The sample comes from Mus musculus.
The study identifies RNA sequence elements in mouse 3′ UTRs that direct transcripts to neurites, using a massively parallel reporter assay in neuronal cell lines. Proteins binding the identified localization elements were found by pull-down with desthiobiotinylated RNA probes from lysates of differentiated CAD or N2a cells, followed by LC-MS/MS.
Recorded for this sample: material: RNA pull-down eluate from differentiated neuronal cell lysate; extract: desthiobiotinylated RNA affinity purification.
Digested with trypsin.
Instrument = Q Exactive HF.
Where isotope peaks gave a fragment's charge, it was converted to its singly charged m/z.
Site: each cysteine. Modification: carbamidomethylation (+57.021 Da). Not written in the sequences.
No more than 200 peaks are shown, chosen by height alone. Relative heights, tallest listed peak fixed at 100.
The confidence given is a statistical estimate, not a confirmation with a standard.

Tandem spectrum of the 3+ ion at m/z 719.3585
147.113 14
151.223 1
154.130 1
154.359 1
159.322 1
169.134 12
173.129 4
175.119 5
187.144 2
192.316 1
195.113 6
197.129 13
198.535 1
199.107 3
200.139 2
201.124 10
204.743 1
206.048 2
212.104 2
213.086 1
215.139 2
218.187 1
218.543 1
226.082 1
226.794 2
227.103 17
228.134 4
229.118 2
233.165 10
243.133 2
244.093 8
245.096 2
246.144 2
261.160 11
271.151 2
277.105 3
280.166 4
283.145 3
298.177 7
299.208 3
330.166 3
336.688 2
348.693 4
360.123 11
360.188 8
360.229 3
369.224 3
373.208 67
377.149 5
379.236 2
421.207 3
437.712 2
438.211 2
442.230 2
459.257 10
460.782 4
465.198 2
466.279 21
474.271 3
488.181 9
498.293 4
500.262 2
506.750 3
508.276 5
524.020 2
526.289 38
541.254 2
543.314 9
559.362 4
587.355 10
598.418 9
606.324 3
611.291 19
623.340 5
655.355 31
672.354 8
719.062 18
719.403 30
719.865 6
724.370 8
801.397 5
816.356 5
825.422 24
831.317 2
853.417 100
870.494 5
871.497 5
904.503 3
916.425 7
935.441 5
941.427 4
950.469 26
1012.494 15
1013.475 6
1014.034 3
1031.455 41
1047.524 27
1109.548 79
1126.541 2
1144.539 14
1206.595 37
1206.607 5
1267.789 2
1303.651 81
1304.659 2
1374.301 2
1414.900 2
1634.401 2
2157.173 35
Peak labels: 853.417 b8, 1303.651 y11, 1109.548 y9, 1206.595 y10, 655.355 y5, 1047.524 b10, 950.469 b9, 825.422 a8, 611.291 b6, 227.103 internal-EP, 1012.494 y8, 147.113 y1, 724.370 b7, 244.093 internal-NE, 195.113 internal-PP, 421.207 internal-EPPP, 506.750 y8^2, 199.107 internal-EP-CO, 245.096 internal-NE M+1, 271.151 b3, 1304.659 y11 M+1, 243.133 internal-EI, 215.139 internal-EI-CO, 212.104 internal-PN, 226.082 internal-NE-H2O
Top hit: GGRPNEIEPPPPEMPPWQK
Match confidence: near certain
Next best: n/a
Modified residues: none
Formula: C97H146N26O28S
Monoisotopic mass: 2155.0521 Da
Error: +0.7 ppm
Explained intensity: 46%
Cleavages seen: 9 of 18
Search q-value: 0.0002
Observed mass: 2155.054 Da